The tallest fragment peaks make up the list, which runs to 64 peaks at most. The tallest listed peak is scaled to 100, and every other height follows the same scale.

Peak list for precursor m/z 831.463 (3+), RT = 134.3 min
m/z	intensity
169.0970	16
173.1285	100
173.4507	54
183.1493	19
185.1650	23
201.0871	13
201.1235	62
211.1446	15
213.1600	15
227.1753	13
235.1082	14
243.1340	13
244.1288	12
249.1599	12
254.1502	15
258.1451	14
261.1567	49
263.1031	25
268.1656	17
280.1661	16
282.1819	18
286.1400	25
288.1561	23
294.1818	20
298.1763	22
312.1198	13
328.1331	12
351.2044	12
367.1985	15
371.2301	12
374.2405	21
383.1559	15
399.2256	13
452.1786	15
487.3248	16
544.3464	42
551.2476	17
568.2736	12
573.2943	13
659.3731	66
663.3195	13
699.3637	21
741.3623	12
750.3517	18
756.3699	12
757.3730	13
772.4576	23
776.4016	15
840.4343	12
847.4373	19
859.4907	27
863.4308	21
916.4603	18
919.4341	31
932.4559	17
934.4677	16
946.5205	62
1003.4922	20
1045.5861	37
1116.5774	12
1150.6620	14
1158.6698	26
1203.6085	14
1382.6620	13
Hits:
- SISPLSMYALASILVSSLN[+0.9840]GLINK	0.99
Modified residues: deamidation on N19
Elemental formula: C112H190N26O35S
Calculated monoisotopic mass: 2491.3608 Da
Bond coverage: 12 of 23
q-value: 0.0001
From protein: Uncharacterized protein (HMPREF0397_1124, D5RD39)
Measured neutral mass: 2491.367 Da
Residues whose order the peaks leave open: S1-I2, P4-I13, N23-K24
Interpreted peaks:
173.1285  a2
659.3731  y6
201.1235  b2
946.5205  y9
261.1567  y2
544.3464  y5
1045.5861  y10
859.4907  y8
1158.6698  y11
286.1400  internal-LN[+0.9840]G
288.1561  b3
772.4576  y7
185.1650  internal-LV-CO
298.1763  internal-ISP
374.2405  y3
183.1493  internal-PL-CO
932.4559  b9-H2O
487.3248  y4
280.1661  internal-ISP-H2O
213.1600  internal-LV
211.1446  internal-PL
367.1985  b4-H2O
1203.6085  b12-H2O
235.1082  internal-YA
399.2256  internal-LN[+0.9840]GL
227.1753  internal-IL
663.3195  internal-PLSMYA
244.1288  y2-NH3
1116.5774  b11-H2O

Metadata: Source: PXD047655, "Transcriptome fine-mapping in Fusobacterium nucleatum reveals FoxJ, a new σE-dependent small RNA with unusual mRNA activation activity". This sample is of Fusobacterium nucleatum subsp. nucleatum ATCC 23726 origin. Conditions of this sample: strain: ATCC 23726; material: cells; genome: NZ_CP028109.1. The proteins underwent trypsin digestion. Instrument = Orbitrap Fusion; fragmentation = HCD.